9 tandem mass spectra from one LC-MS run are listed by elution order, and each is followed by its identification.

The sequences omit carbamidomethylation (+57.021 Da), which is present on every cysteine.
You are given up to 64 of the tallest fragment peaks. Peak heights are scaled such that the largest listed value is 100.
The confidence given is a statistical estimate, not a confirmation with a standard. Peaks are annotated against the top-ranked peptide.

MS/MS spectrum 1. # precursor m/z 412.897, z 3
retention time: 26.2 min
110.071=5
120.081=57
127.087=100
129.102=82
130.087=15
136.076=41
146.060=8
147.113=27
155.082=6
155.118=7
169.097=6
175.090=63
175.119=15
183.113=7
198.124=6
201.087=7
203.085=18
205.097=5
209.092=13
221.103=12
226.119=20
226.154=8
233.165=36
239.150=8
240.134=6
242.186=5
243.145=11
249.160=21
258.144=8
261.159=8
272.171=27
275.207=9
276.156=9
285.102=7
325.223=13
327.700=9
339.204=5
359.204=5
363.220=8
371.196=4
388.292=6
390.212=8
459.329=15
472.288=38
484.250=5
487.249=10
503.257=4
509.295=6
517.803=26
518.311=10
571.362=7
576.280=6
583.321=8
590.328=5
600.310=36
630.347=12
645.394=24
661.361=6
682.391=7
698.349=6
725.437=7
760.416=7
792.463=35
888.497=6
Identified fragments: 147.113 y1 +K | 275.207 y2 +K | 388.292 y3 +L | 459.329 y4 +A | 645.394 y6 +GE | 792.463 y7 +F | 517.803 y9^2+ +NK | 583.321 y10^2+ +M | 203.085 b2 +AM | 129.102 y1-H2O | 130.087 y1-NH3 | 509.295 y9-NH3^2+ | 175.090 a2 | 371.196 int GEAL | 390.212 int NKF | 120.081 imm(F)
Interpretation: AMNKFGEALKK, 0.99

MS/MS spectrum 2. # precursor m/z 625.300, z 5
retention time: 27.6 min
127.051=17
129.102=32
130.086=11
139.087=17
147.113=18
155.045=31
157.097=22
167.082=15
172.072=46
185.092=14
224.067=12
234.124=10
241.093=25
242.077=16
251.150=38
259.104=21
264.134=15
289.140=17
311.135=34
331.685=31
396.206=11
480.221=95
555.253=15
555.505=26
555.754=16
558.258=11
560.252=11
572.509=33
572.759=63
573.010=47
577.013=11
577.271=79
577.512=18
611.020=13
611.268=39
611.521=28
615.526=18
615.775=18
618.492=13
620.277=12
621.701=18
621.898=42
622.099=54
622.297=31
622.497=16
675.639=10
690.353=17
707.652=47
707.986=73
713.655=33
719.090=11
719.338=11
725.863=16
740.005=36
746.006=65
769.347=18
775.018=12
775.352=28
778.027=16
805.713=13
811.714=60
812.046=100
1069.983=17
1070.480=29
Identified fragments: 147.113 y1 +K | 725.863 y13^2+ | 778.027 y20^3+ | 811.714 y21^3+ +T | 251.150 b2 +LH | 480.221 b4 +DN | 577.271 b5 +P | 289.140 b5^2+ | 690.353 b6 +L | 396.206 b7^2+ +T | 558.258 b14^3+ | 620.277 b16^3+ +AD | 129.102 y1-H2O | 130.086 y1-NH3 | 560.252 b5-NH3 | 621.701 precursor-H2O^5+ | 621.898 precursor-NH3^5+ | 622.099 precursor-NH3^5+ 13C | 622.297 precursor-NH3^5+ 13C2 | 622.497 precursor-NH3^5+ 13C3 | 812.046 y21^3+ 13C
Interpretation: LHDNPLTDENKEHEADTANMSDKELKK, 0.90

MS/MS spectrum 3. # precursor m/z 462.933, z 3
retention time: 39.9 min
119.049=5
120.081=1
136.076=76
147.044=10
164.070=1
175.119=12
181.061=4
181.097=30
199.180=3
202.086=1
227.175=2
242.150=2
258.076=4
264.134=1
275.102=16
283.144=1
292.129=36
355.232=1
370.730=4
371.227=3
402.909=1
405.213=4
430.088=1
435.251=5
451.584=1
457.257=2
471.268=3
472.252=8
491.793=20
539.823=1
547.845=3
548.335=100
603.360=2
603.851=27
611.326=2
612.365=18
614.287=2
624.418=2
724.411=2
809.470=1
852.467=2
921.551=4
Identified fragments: 175.119 y1 +R | 472.252 y4 +PAQ[Deamidated] | 435.251 y7^2+ +QLR | 491.793 y8^2+ +L | 548.335 y9^2+ +L | 612.365 y10^2+ +Q | 292.129 b2 +YQ | 405.213 b3 +L | 611.326 y5-NH3 | 724.411 y6-NH3 | 852.467 y7-NH3 | 539.823 y9-NH3^2+ | 603.851 y10-NH3^2+ | 275.102 b2-NH3 | 264.134 a2 | 457.257 precursor-NH3^3+ | 199.180 int LL-CO | 227.175 int LL | 242.150 int QL | 355.232 int QLL | 136.076 imm(Y)
Interpretation: YQLLQLRPAQ[Deamidated]R, 0.98

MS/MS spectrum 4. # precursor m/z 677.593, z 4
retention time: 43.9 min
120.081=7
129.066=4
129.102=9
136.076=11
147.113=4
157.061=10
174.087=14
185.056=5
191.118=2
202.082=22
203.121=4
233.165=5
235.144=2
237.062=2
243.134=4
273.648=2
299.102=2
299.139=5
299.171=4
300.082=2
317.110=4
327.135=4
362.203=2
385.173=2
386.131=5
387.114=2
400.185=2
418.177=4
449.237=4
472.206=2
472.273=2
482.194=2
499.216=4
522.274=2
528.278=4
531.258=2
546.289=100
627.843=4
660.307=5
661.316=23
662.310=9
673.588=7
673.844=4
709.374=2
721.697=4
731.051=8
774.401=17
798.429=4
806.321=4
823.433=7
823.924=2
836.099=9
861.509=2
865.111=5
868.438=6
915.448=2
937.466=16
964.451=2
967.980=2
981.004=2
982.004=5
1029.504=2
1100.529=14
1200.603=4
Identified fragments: 147.113 y1 +K | 362.203 y3 +SQ | 449.237 y4 +S | 546.289 y5 +P | 273.648 y5^2+ | 661.316 y6 +D | 774.401 y7 +L | 937.466 y8 +Y | 1100.529 y9 +Y | 731.051 y19^3+ | 836.099 y22^3+ +DSL | 865.111 y23^3+ +S | 202.082 b2 +NS | 317.110 b3 +D | 129.102 y1-H2O | 528.278 y5-H2O | 185.056 b2-NH3 | 299.102 b3-H2O | 300.082 b3-NH3 | 386.131 b4-H2O | 387.114 b4-NH3 | 499.216 b5-H2O | 174.087 a2 | 299.139 int YY-CO | 327.135 int YY | 400.185 int PSSQ | 522.274 int KMVY | 136.076 imm(Y)
Interpretation: NSDSLPHRLSAAKMVYYLDPSSQK, 0.99

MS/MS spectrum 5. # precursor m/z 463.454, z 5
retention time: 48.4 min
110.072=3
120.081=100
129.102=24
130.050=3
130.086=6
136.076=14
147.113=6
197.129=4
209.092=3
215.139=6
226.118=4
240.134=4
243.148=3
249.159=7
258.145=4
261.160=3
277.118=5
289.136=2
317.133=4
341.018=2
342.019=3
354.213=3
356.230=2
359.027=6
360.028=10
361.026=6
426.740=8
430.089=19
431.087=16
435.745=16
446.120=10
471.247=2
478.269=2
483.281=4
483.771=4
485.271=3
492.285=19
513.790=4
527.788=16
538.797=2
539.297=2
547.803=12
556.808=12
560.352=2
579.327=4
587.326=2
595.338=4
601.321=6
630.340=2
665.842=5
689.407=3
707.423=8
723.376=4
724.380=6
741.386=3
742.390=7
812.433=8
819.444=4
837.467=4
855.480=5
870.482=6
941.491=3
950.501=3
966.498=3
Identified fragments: 147.113 y1 +K | 560.352 y4 +RKE | 707.423 y5 +F | 354.213 y5^2+ | 870.482 y6 +Y | 435.745 y6^2+ | 492.285 y7^2+ +I | 556.808 y8^2+ +E | 630.340 y9^2+ +F | 243.148 b2 +NK | 356.230 b3 +I | 485.271 b4 +E | 723.376 b6 +TH | 527.788 b9^2+ +LFA | 601.321 b10^2+ +F | 665.842 b11^2+ +E | 129.102 y1-H2O | 130.086 y1-NH3 | 258.145 y2-H2O | 689.407 y5-H2O | 426.740 y6-H2O^2+ | 483.281 y7-H2O^2+ | 483.771 y7-NH3^2+ | 547.803 y8-H2O^2+ | 226.118 b2-NH3 | 966.498 b8-NH3 | 261.160 int LF | 277.118 int FE | 595.338 int YFRK | 110.072 imm(H) | 120.081 imm(F) | 136.076 imm(Y)
Interpretation: NKIETHLFAFEIYFRKEK, 0.99

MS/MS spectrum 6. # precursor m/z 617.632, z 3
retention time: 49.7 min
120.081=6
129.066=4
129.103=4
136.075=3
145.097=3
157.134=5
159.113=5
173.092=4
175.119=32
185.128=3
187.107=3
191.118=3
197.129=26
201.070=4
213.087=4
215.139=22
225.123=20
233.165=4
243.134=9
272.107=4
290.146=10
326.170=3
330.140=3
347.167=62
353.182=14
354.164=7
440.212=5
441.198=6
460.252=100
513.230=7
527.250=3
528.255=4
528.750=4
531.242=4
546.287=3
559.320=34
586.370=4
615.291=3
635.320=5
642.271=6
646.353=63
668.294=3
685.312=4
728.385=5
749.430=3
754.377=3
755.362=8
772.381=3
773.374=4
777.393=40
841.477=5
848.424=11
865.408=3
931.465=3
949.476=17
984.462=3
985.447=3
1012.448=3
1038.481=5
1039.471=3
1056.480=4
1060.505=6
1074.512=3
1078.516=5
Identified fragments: 175.119 y1 +R | 290.146 y2 +D | 347.167 y3 +G | 460.252 y4 +I | 559.320 y5 +V | 646.353 y6 +S | 777.393 y7 +M | 848.424 y8 +A | 949.476 y9 +T | 1078.516 y10 +E | 243.134 b2 +EI | 773.374 b7 | 330.140 y3-NH3 | 931.465 y9-H2O | 1060.505 y10-H2O | 225.123 b2-H2O | 353.182 b3-H2O | 354.164 b3-NH3 | 440.212 b4-H2O | 441.198 b4-NH3 | 527.250 b5-H2O | 642.271 b6-H2O | 755.362 b7-H2O | 985.447 b9-H2O | 1056.480 b10-H2O | 215.139 a2 | 145.097 int TA-CO | 159.113 int SV-CO | 173.092 int TA | 187.107 int SV
Interpretation: EIQSSN[Deamidated]LETAMSVIGDR, 0.95

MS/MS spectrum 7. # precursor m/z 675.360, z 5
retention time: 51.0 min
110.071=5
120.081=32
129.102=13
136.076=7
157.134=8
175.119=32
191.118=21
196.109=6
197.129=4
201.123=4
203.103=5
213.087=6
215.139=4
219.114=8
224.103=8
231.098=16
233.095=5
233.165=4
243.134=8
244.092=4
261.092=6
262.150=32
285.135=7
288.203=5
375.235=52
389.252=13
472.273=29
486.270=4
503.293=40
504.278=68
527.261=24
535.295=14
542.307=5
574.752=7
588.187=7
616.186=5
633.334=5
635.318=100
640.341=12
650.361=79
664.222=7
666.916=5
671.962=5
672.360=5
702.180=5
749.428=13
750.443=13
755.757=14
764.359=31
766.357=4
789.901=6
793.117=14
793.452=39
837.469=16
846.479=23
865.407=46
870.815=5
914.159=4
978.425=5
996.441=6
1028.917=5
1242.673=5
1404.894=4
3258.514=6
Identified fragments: 175.119 y1 +R | 262.150 y2 +S | 375.235 y3 +I | 504.278 y4 +E | 635.318 y5 +M | 764.359 y6 +E | 865.407 y7 +T | 996.441 y8 +M | 793.117 b20^3+ | 486.270 y4-H2O | 213.087 a2 | 197.129 int TI-H2O | 201.123 int VT | 203.103 int TE-CO | 215.139 int TI | 231.098 int TE | 233.095 int MT | 243.134 int EL | 261.092 int EM
Interpretation: [Gln->pyro-Glu]-QEREKELAKVTIKKEDLELIMTEMEISR, 0.90

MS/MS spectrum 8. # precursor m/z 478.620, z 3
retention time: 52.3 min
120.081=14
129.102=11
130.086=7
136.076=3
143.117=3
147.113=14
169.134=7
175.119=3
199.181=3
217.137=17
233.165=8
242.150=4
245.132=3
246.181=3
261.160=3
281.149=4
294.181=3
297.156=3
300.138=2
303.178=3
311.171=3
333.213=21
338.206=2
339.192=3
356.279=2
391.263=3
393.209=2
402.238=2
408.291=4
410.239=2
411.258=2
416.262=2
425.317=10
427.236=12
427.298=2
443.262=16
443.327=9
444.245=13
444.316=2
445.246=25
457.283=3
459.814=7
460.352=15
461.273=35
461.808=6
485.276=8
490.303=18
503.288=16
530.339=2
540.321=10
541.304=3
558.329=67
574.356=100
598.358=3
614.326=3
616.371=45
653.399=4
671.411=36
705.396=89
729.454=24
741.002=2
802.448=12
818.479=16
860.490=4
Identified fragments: 147.113 y1 +K | 246.181 y2 +V | 333.213 y3 +S | 461.273 y4 +Q | 574.356 y5 +L | 705.396 y6 +M | 818.479 y7 +L | 729.454 b6 | 129.102 y1-H2O | 130.086 y1-NH3 | 443.262 y4-H2O | 444.245 y4-NH3 | 457.283 y8-H2O^2+ | 143.117 a1 | 217.137 int LM-CO | 233.165 int FL-CO | 242.150 int LQ | 245.132 int LM | 261.160 int FL | 120.081 imm(F)
Interpretation: [Acetyl]-KGKFLLMLQSVK, 0.85; other, 0.15

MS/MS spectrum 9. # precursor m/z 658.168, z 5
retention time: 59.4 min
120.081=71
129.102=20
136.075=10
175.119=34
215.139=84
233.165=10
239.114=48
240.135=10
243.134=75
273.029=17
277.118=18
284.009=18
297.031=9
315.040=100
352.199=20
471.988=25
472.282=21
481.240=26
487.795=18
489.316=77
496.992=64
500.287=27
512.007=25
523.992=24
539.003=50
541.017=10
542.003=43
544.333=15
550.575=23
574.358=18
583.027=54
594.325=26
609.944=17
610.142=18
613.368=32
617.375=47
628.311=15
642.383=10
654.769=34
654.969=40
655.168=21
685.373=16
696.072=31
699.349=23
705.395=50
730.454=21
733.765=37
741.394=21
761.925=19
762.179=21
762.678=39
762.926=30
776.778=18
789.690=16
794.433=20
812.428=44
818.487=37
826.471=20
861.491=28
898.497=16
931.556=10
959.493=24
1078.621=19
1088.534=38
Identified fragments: 175.119 y1 +R | 489.316 y4 +SVK | 617.375 y5 +Q | 730.454 y6 +L | 861.491 y7 +M | 487.795 y8^2+ +L | 544.333 y9^2+ +L | 696.072 y16^3+ | 733.765 y17^3+ +I | 776.778 y18^3+ +E | 243.134 b2 +IE | 481.240 b4 +TH | 594.325 b5 +L | 741.394 b6 +F | 812.428 b7 +A | 959.493 b8 +F | 1088.534 b9 +E | 898.497 b14^2+ | 472.282 y4-NH3 | 794.433 b7-H2O | 215.139 a2 | 654.769 precursor-NH3^5+ | 239.114 int TH | 277.118 int FE | 352.199 int THL | 120.081 imm(F) | 136.075 imm(Y) | 654.969 precursor-NH3^5+ 13C | 655.168 precursor-NH3^5+ 13C2
Interpretation: IETHLFAFEIYFRKEKFLLMLQSVKR, 0.99

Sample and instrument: Sample origin: Homo sapiens. The digestion used trypsin. For these spectra the fragmentation method was HCD.